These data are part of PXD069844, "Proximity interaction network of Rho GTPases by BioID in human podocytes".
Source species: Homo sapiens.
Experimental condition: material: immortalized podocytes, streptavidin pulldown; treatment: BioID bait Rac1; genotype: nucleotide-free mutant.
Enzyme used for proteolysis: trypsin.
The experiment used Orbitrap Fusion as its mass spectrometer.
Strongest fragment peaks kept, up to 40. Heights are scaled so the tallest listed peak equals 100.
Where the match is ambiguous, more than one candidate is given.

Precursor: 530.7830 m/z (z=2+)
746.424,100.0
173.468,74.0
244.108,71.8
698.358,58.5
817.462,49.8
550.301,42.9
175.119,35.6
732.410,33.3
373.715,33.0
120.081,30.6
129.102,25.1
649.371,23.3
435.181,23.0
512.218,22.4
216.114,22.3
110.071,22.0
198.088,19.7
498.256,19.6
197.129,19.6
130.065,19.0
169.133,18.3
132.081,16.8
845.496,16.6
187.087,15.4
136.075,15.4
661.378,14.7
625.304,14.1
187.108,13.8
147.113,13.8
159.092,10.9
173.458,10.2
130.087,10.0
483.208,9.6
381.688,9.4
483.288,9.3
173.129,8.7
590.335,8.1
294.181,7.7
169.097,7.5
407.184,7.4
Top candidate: GWAPVFLDR 99%
Theoretical neutral mass: 1059.5502 Da
Mass error: +1.2 ppm
Bond coverage: 5 of 8
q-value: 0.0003
Source protein: Cytosolic Fe-S cluster assembly factor NUBP2 (NUBP2, Q9Y5Y2)
Taxon: Homo sapiens
Order not fixed by the main ion series: G1-W2, F6-D8
Fragment ions: 120.081 -> imm F; 159.092 -> imm W; 169.097 -> internal AP; 169.133 -> internal PV-CO; 175.119 -> y1; 197.129 -> internal PV; 216.114 -> a2; 244.108 -> b2; 373.715 -> y6++; 550.301 -> y4; 649.371 -> y5; 746.424 -> y6; 817.462 -> y7